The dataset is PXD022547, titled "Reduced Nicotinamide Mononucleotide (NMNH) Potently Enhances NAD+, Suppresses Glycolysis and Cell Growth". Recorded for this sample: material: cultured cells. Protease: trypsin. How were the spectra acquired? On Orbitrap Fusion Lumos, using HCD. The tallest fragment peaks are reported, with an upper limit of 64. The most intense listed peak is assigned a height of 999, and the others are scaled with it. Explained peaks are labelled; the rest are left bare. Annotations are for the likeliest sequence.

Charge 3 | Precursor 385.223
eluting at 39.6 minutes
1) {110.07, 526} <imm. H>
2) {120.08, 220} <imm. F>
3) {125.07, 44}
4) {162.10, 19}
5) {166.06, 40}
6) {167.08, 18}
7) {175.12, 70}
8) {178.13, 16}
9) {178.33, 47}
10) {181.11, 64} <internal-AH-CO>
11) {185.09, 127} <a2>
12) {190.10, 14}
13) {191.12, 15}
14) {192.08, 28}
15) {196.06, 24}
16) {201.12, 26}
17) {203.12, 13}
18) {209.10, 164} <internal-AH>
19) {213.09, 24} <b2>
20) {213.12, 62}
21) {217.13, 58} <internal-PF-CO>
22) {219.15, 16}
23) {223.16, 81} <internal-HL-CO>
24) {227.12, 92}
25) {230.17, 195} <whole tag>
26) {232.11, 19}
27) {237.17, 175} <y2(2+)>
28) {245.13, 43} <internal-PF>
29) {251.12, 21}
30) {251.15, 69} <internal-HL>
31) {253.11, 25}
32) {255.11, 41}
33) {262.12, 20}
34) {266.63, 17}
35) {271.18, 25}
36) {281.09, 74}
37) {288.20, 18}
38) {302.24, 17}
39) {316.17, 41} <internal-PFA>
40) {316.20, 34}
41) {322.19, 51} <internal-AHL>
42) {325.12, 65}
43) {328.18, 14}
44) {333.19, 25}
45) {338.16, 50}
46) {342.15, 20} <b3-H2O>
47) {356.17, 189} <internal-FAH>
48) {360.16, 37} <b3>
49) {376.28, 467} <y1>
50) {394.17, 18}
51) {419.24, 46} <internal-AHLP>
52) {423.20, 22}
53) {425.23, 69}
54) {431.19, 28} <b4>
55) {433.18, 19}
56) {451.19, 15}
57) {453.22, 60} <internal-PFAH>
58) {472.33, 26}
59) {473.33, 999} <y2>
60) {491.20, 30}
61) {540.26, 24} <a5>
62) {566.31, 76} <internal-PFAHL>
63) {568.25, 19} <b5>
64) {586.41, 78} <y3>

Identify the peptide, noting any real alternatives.
DPFAHLPK(tmt) - firm

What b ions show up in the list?
b2, b3, b4 and b5.